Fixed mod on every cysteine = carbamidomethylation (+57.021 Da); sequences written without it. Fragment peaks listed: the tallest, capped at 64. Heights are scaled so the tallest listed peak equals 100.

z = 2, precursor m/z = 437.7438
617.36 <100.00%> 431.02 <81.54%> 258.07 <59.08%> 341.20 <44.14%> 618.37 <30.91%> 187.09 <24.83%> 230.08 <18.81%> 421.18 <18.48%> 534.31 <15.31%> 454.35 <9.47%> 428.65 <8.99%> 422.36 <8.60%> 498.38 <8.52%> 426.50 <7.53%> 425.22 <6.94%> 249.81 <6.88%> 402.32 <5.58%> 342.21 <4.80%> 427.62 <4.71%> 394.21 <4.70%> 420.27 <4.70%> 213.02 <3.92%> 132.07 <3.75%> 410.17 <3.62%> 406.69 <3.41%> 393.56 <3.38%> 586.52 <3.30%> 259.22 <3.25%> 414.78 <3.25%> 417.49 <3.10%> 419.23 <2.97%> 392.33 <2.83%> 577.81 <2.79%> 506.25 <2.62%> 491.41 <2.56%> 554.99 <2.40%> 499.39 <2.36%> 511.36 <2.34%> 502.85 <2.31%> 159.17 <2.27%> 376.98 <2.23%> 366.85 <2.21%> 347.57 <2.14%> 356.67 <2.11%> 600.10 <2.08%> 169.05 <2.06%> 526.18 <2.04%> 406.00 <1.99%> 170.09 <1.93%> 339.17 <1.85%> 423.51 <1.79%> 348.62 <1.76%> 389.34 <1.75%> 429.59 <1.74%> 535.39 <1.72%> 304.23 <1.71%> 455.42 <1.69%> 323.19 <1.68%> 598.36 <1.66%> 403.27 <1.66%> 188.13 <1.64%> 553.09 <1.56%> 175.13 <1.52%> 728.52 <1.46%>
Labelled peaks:
341.20 → y3
454.35 → y4
617.36 → y5
258.07 → b2
421.18 → b3
534.31 → b4
230.08 → a2
506.25 → a4
428.65 → p-H2O++
159.17 → immonium W
455.42 → y4 isotope
535.39 → b4 isotope
618.37 → y5 isotope
Matches: {"AWYLPPK": "99%"}
Elemental formula: C45H63N9O9
Share of listed intensity explained: 55%
Bond coverage: 3 of 6
From protein: Uncharacterized protein (Tb11.01.7140, Q381N5)
Protein positions: 29-35
Neutral mass: 873.473 Da
Order taken from the database: A1-W2, P5-K7

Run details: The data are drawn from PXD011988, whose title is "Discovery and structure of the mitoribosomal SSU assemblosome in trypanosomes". The material is from Trypanosoma brucei brucei TREU927. Recorded for this sample: strain: TREU927; material: affinity-purified mitoribosomal small subunit assembly intermediate. For digestion, trypsin was used. MS instrument: LTQ Orbitrap Elite. MS2 resolution: low (0.5 m/z tolerance).